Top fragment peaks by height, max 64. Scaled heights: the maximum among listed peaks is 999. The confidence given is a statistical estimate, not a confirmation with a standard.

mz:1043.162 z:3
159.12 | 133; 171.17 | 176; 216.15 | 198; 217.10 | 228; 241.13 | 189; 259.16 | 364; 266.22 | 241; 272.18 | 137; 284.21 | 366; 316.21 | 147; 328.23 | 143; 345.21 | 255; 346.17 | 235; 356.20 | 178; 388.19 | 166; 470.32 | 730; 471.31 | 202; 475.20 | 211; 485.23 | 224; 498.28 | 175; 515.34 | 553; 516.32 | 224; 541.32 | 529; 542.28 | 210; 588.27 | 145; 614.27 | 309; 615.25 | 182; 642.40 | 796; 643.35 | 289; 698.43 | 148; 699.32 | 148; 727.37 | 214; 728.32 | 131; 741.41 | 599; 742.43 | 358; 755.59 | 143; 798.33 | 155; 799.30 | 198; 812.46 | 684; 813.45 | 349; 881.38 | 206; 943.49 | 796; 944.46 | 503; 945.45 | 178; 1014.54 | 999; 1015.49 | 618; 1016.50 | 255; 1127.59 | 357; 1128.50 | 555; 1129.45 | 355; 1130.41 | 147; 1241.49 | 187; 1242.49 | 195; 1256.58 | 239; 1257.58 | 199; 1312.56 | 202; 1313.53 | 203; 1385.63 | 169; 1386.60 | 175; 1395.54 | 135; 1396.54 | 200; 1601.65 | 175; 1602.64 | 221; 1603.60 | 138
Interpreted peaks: y2 at 284.21, y3 at 470.32, y4 at 541.32, y5 at 642.40, y7 at 812.46, y8 at 943.49, y9 at 1014.54, y10 at 1127.59, y11 at 1256.58, y14 at 1601.65, b2 at 171.17, b3 at 272.18, b5 at 515.34, b10 at 1128.50, b11 at 1241.49, b12 at 1312.56, y2-H2O at 266.22, b5-NH3 at 498.28, b13-NH3 at 1396.54, b15-H2O++ at 798.33, y6 or b7 at 741.41, y12 or a13 at 1385.63, immonium W at 159.12, y3 13C at 471.31, b5 13C at 516.32, y4 13C at 542.28, y5 13C at 643.35, y7 13C at 813.45, y8 13C at 944.46, y9 13C at 1015.49, b10 13C at 1129.45, y11 13C at 1257.58, b12 13C at 1313.53
Call: AVTNEPEEEELATLSEEEIAMAVTAWEK[Label:13C(6)15N(2)] (near certain, 99%)
Formula: C128[13C]6H211N29[15N]2O52S; Explained intensity: 67%; Species: Homo sapiens

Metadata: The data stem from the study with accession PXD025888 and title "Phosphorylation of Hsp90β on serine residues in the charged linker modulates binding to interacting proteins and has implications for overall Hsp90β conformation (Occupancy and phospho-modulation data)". Sample source (organism): Homo sapiens. Spectrometer: Orbitrap Fusion. Expect fragment mass errors of up to 0.5 m/z.